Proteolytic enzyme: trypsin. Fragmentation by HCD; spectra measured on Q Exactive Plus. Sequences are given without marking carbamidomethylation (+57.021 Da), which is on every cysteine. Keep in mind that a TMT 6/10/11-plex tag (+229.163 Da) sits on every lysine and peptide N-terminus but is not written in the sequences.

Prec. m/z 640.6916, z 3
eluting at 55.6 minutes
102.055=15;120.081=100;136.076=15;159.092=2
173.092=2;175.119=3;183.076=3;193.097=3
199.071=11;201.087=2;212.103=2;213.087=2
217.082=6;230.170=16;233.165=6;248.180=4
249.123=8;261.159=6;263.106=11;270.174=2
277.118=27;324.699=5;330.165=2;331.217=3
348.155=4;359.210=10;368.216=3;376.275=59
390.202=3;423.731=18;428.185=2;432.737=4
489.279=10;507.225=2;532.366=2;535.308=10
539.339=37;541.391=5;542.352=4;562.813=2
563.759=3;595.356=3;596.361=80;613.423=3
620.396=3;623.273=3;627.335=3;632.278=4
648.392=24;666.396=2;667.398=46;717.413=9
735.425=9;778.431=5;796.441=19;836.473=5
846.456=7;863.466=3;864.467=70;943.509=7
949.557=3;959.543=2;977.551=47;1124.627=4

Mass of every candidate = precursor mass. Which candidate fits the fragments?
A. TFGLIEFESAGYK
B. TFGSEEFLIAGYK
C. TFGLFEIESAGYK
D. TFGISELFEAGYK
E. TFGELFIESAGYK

Answer: D

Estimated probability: 0.99
Interpreted peaks:
- 120.081: F immonium
- 596.361: y(3)
- 864.467: b(6)
- 376.275: y(1)
- 977.551: b(7)
- 667.398: y(4)
- 539.339: y(2)
- 277.118: internal FE
- 648.392: b(4)
- 796.441: y(5)
- 230.170: whole tag
- 136.076: Y immonium
- 102.055: E immonium
- 199.071: internal SE-18
- 535.308: b(3)
- 717.413: b(5)-18
- 735.425: b(5)
- 249.123: internal FE-28
- 943.509: y(6)
- 846.456: b(6)-18
- 217.082: internal SE
- 261.159: internal LF
- 233.165: internal LF-28
- 778.431: y(5)-18
- 836.473: a(6)
- 1124.627: b(8)
- 348.155: internal FEA
- 183.076: internal EA-18
- 390.202: internal ELF
- 620.396: a(4)
- 949.557: a(7)
- 331.217: b(1)
- 959.543: b(7)-18
- 330.165: internal ISE
- 173.092: internal EA-28
- 201.087: internal EA
- 270.174: y(2)(2+)